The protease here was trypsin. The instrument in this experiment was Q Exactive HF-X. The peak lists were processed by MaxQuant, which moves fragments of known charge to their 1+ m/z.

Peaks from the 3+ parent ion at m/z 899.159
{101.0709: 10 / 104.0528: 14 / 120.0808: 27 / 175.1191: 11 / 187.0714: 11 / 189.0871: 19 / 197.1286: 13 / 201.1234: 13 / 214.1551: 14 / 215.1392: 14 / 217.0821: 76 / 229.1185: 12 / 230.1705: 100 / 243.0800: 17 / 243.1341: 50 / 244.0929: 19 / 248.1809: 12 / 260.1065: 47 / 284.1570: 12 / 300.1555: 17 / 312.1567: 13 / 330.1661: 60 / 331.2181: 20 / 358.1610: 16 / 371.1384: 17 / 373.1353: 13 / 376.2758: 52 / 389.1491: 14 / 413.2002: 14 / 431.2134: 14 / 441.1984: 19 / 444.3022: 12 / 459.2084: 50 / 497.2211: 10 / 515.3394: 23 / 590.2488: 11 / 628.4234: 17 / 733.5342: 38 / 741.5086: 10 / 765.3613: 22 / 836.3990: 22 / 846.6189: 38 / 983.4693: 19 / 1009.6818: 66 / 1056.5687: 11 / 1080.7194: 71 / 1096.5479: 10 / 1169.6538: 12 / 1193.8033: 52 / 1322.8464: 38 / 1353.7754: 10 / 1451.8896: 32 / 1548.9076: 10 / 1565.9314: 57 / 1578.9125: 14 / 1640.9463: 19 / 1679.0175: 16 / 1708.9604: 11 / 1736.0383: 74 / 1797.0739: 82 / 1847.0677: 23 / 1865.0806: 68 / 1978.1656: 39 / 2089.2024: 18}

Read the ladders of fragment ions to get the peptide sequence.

The precursor is at m/z 899.159, its charge is 3+, and its neutral mass is 2694.455 Da.

Beginning at water plus a proton (19.018), read the y ions from the C-terminus:
y1 376.2758: +357.2580 = K(+229.16)
y2 733.5342: +357.2584 = K(+229.16)
y3 846.6189: +113.0847 = L/I
y4 1009.6818: +163.0629 = Y
y5 1080.7194: +71.0376 = A
y6 1193.8033: +113.0839 = L/I
y7 1322.8464: +129.0431 = E
y8 1451.8896: +129.0432 = E
y9 1565.9314: +114.0418 = N
y10 1679.0175: +113.0861 = L/I
y11 1736.0383: +57.0208 = G
y12 1865.0806: +129.0423 = E
y13 1978.1656: +113.0850 = L/I
MH+ - last y ion: 717.30 = a gap, not read here

b ladder from the N-terminus, baseline proton = 1.007:
b2 217.0821: +216.0748 = a gap that may be D + T, or E + S (this step gives no order)
b3 330.1661: +113.0840 = L/I
b4 459.2084: +129.0423 = E
b5 590.2488: +131.0404 = M

Between the cleavages of b 590.2488 and y 1978.1656, by the precursor mass: 128.06 = Q

Result: {216.0748}LEMQLEGLNEELAYLK(tmt)K(tmt), incomplete where a mass is shown. Any L could be I.

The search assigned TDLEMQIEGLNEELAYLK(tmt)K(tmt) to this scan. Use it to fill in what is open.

The gap of 216.0748 is TD, calculated 216.075.
Peptide mass: 2694.456 Da (calculated).

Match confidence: confident, 99%
Peak annotations: {"230.1705": "tag ion", "217.0821": "b2", "1736.0383": "y11", "1080.7194": "y5", "1865.0806": "y12", "1009.6818": "y4", "330.1661": "b3", "1565.9314": "y9", "1193.8033": "y6", "376.2758": "y1", "459.2084": "b4", "243.1341": "int LE", "260.1065": "int MQ", "1978.1656": "y13", "846.6189": "y3", "1322.8464": "y7", "733.5342": "y2", "1451.8896": "y8", "1847.0677": "y12-H2O", "244.0929": "int NE", "441.1984": "b4-H2O", "189.0871": "a2", "2089.2024": "y14-NH3", "300.1555": "int IEG", "371.1384": "int EMQ-H2O", "1679.0175": "y10", "358.1610": "int DLE", "215.1392": "int LE-CO", "104.0528": "imm(M)", "431.2134": "a4", "389.1491": "int EMQ", "373.1353": "int NEE", "312.1567": "b3-H2O", "201.1234": "int DL-CO", "229.1185": "int DL", "590.2488": "b5", "187.0714": "int EG", "101.0709": "imm(Q)", "1548.9076": "y9-NH3"}